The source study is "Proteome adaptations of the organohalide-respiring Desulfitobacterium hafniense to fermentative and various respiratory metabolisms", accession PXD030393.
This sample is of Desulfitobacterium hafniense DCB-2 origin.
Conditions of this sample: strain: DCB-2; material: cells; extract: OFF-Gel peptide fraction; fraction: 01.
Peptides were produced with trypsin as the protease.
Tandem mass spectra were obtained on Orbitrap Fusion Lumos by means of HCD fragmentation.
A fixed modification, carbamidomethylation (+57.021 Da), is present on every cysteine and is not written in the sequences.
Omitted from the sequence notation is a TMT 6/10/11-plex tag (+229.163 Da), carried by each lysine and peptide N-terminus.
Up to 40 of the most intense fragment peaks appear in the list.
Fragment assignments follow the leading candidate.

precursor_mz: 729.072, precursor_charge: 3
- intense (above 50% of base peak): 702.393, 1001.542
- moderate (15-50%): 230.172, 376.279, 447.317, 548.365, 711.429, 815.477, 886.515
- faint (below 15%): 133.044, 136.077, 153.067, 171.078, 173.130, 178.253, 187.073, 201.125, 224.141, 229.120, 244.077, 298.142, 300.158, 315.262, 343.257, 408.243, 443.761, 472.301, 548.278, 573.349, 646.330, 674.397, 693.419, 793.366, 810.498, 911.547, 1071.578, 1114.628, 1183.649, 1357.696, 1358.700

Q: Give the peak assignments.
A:
mz,ion
376.279,y1
447.317,y2
548.365,y3
711.429,y4
810.498,y5
911.547,y6
1071.578,y7
343.257,b1
472.301,b2
573.349,b3
702.393,b4
815.477,b5
886.515,b6
1001.542,b7
1114.628,b8
693.419,y4-H2O
1357.696,b10-H2O
315.262,a1
674.397,a4
173.130,int TV-CO
187.073,int AD
201.125,int TV
229.120,int DL
300.158,int LAD
133.044,immonium C(cam)
136.077,immonium Y
230.172,tag ion
1358.700,b10-H2O iso1

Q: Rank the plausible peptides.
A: IETELADLCTVYTAK
ID confidence: firm

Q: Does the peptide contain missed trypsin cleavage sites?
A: None were missed.

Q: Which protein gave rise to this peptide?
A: Formiminotransferase-cyclodeaminase (Dhaf_0556, B8FUX7), residues 180 to 194.

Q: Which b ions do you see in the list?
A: b1, b2, b3, b4, b5, b6, b7 and b8.